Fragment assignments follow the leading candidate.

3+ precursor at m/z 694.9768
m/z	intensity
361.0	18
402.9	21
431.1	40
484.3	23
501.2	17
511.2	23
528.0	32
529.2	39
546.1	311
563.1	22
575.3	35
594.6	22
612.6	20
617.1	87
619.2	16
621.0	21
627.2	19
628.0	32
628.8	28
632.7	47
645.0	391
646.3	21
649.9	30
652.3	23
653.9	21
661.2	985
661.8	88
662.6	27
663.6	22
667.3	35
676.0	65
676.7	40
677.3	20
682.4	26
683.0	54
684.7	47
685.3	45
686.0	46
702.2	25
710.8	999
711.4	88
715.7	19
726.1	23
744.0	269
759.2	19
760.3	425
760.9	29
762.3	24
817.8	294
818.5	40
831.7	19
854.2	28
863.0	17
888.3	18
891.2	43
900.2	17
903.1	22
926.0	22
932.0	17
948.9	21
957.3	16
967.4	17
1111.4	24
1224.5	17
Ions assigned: 575.3 -> y9++ | 661.2 -> y11++ | 710.8 -> y12++ | 760.3 -> y13++ | 817.8 -> y14++ | 948.9 -> y16++ | 762.3 -> b7 | 617.1 -> b11++ | 546.1 -> y14+++ or b5-H2O
Ranking:
* EGDFDVVGDWLESNVHQH, probability 99%
Mods: none; Calculated monoisotopic mass: 2081.9079 Da; Matched intensity: 59%; Backbone bonds with an ion: 7 of 17; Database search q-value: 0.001; Protein match: Metal-dependent carboxypeptidase (cxp, Q9HMB7); Residues: 448-465; Precursor neutral mass: 2081.909 Da; Stretches of unproven order: E1-G2, D3-F4, G8-D9, W10-L11, E12-H18

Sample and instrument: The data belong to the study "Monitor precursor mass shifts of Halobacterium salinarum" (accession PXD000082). The study's record names Halobacterium salinarum and Homo sapiens. The study monitors systematic precursor mass shifts in high-resolution LC-MS/MS proteomics data, using tryptic digests of Halobacterium salinarum NRC-1 lysates, including a gas vesicle-depleted lysate, and human lung adenocarcinoma cell line lysates. This run is a gas vesicle-depleted lysate of H. salinarum NRC-1. Proteins were digested with trypsin. Instrument and fragmentation method: LTQ Orbitrap, CID. MS2 resolution: low (0.5 m/z tolerance).